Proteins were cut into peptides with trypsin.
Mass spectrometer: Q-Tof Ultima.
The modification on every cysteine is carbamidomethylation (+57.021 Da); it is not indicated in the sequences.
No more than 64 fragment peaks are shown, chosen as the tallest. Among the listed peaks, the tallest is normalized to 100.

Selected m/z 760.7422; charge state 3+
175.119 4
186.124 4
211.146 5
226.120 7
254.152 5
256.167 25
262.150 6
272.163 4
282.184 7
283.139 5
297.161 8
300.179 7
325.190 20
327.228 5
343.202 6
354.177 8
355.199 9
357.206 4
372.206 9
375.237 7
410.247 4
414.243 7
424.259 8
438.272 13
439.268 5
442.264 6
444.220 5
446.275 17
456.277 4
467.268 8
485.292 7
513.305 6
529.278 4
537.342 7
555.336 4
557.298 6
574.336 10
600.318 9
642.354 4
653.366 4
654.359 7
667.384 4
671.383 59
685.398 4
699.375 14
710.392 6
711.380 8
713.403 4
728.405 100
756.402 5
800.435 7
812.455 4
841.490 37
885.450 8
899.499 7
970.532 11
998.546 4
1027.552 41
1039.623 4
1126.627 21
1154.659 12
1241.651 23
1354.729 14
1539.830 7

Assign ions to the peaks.
mz,ion
175.119,y1
186.124,internal GK
226.120,internal PQ
254.152,internal ALS-H2O
256.167,b3
262.150,y2
272.163,internal ALS
283.139,internal GPQ
354.177,internal GPQA
372.206,internal WGK
375.237,y3
424.259,b5-H2O
442.264,b5
446.275,y4
537.342,b6-H2O
557.298,y5-NH3
574.336,y5
653.366,y6-H2O
654.359,y6-NH3
671.383,y6
710.392,y7-H2O
711.380,y7-NH3
713.403,y20^3+
728.405,y7
841.490,y8
970.532,y9
1027.552,y10
1039.623,b10
1126.627,y11
1154.659,b11
1241.651,y12
1354.729,y13
1539.830,y15

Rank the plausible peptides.
AAIVSLWGKIDVGEIGPQALSR
Reliability: high
Not ruled out: none